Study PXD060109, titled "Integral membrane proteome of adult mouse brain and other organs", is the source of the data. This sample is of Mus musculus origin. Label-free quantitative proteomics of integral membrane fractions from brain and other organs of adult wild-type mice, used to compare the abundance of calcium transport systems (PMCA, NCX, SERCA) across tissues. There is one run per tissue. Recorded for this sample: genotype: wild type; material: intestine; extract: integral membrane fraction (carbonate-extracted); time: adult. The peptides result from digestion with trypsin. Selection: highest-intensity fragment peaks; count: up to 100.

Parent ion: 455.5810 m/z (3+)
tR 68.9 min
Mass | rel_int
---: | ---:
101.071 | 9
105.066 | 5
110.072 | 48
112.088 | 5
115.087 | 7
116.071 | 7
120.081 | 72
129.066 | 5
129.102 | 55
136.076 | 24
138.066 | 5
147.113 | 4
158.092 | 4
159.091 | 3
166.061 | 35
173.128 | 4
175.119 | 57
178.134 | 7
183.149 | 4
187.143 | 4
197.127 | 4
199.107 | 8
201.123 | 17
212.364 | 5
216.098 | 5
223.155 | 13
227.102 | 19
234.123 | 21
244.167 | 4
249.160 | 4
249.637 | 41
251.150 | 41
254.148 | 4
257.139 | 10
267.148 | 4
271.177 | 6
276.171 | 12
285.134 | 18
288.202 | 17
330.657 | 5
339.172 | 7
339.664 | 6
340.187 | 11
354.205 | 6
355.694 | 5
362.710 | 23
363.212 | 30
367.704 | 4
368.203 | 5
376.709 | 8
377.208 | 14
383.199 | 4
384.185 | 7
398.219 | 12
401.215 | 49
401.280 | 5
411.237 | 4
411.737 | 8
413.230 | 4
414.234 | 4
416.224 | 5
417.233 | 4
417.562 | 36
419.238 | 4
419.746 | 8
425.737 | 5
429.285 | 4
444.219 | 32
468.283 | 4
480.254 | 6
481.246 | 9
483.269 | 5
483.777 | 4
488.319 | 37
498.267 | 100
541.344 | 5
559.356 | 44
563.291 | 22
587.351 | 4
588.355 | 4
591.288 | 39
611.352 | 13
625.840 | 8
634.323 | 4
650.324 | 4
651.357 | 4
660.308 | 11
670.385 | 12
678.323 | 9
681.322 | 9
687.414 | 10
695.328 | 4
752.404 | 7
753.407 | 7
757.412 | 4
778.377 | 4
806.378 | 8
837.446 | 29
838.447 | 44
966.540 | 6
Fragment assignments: y1+ +R = 175.12 | y2+ +L = 288.20 | y4+ +SL = 488.32 | y5+ +A = 559.36 | y6+ +Q = 687.41 | b4+ = 444.22 | b5+ +F = 591.29 | b6+ +S = 678.32 | b6++ = 339.66 | b7+ +Q = 806.38 | y1-NH3+ = 158.09 | y2-NH3+ = 271.18 | y5-H2O+ = 541.34 | y6-NH3+ = 670.39 | y7-NH3+ = 757.41 | b6-H2O+ = 660.31 | b6-H2O++ = 330.66 | a4+ = 416.22 | a5+ = 563.29 | a6+ = 650.32 | imm Q = 101.07 | imm R-NH3 = 112.09 | imm F = 120.08
Likeliest peptide: RETGFSQASLLR, 0.99
Modified residues: none; Calculated monoisotopic mass: 1363.7208 Da; Explained intensity: 30%; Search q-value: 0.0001; From protein: Calcineurin B homologous protein 2 (Chp2, Q9D869); Protein positions: 19-30; Protein's organism: Mus musculus; Measured neutral mass: 1363.721 Da
Probably co-isolated: IHFKPELPPER/3 at m/z 454.92, with b2+ = 251.15 | b3+ = 398.22 | y3+ = 401.22 | y4+ = 498.27 | y5+ = 611.35 | b6+ = 752.40 | y7+ = 837.45